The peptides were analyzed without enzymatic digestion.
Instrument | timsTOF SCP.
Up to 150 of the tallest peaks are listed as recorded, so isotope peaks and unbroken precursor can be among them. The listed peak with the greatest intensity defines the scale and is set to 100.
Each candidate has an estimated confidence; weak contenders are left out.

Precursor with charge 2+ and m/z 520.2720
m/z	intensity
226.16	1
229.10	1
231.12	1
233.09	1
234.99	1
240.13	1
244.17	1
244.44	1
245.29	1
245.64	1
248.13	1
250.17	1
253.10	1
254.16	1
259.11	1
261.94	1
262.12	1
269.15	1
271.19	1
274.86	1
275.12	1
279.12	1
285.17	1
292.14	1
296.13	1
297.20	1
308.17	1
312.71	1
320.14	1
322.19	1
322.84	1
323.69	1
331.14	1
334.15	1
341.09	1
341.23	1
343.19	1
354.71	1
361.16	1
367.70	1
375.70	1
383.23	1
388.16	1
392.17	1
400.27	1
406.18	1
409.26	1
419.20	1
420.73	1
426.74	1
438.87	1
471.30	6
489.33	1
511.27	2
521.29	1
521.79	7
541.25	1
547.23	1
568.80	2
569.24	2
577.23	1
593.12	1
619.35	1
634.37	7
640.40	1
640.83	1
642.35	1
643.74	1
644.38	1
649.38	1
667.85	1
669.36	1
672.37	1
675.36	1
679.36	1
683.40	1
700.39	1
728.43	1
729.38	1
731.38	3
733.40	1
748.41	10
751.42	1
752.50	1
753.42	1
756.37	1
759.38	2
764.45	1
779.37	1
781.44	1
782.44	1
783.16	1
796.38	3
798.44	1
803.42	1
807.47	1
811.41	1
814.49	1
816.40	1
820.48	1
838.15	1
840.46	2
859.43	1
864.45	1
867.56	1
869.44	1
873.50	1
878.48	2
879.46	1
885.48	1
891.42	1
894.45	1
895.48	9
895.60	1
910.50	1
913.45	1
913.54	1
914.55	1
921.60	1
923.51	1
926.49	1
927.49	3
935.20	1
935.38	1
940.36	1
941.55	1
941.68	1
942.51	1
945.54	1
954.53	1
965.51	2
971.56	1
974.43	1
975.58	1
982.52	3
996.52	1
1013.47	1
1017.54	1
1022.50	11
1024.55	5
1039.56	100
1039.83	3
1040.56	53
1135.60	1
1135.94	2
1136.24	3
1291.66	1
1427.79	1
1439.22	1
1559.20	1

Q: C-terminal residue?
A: Lysine, written K.

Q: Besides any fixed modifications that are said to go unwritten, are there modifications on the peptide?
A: The answer is no.

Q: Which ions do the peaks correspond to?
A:
m/z 244.17: y2+
m/z 400.27: y3+
m/z 471.30: y4+
m/z 634.37: y5+
m/z 748.41: y6+
m/z 895.48: y7+
m/z 982.52: y8+
m/z 569.24: b5+
m/z 796.38: b7+
m/z 226.16: y2-H2O+
m/z 731.38: y6-NH3+
m/z 388.16: b4-H2O+
m/z 541.25: a5+
m/z 511.27: parent-H2O++

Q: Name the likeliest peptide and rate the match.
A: GSFNYARPK
Posterior probability: 99%
Could also be: none

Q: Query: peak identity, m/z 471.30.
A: m/z 471.30 represents y4+, namely the last 4 residues (ARPK), charge 1+.

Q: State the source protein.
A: Palladin (PALLD, Q8WX93), residues 727 to 735.